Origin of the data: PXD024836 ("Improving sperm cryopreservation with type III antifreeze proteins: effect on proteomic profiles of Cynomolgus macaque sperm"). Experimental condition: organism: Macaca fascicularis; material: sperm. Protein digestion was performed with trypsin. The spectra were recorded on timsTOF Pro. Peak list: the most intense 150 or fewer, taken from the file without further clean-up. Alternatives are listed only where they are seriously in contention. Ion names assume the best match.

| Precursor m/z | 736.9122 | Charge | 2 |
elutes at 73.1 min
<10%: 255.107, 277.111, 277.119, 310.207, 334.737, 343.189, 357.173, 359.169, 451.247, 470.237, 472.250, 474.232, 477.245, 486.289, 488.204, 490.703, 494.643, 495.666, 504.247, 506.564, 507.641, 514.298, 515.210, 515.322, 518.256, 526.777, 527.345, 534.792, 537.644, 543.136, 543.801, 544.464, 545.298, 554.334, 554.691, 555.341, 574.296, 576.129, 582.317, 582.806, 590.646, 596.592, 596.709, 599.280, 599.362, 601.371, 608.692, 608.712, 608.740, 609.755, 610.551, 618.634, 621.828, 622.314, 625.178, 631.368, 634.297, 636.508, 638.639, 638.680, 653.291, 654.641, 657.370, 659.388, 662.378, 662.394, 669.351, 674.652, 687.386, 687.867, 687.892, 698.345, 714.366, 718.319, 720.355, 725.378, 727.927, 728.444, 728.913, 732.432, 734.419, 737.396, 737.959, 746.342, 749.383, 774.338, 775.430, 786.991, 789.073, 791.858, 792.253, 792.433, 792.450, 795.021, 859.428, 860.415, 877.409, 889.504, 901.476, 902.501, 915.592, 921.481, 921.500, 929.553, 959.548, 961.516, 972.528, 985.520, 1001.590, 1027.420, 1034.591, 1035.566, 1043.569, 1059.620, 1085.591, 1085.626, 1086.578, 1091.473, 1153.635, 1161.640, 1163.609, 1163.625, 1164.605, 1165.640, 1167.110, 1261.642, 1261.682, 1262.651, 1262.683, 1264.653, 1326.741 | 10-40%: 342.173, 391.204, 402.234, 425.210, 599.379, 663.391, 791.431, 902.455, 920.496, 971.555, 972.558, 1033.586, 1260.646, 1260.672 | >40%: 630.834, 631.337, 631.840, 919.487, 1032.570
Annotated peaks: b3 (310.207); y3 (402.234); y7-H2O^2 (451.247); internal-PMLQ (470.237); y4 (515.322); internal-LQEF (518.256); b5 (554.334); y9^2 (582.317); internal-PMLQE (599.280); y10-H2O^2 (621.828); y10-NH3^2 (622.314); y10^2 (630.834); y10^2 isotope (631.337); y10^2 2nd isotope (631.840); y5 (662.394); y11^2 (687.386); y11^2 isotope (687.892); p-H2O^2 (727.927); internal-PMLQEF (746.342); y6 (791.431); y6 isotope (792.433); y7-H2O (901.476); y7-NH3 (902.455); y7 (919.487); y7 isotope (920.496); y7 2nd isotope (921.500); y8 (1032.570); y9 (1163.625); y10 (1260.672); y10 isotope (1261.682); y10 2nd isotope (1262.683)
Suggested sequence: VIPMLQEFIINR, near certain
Molecular formula: C68H113N17O17S
Matched intensity: 47%
Cleavages seen: 9 of 11
Measured neutral mass: 1471.810 Da
Order taken from the database: I10-R12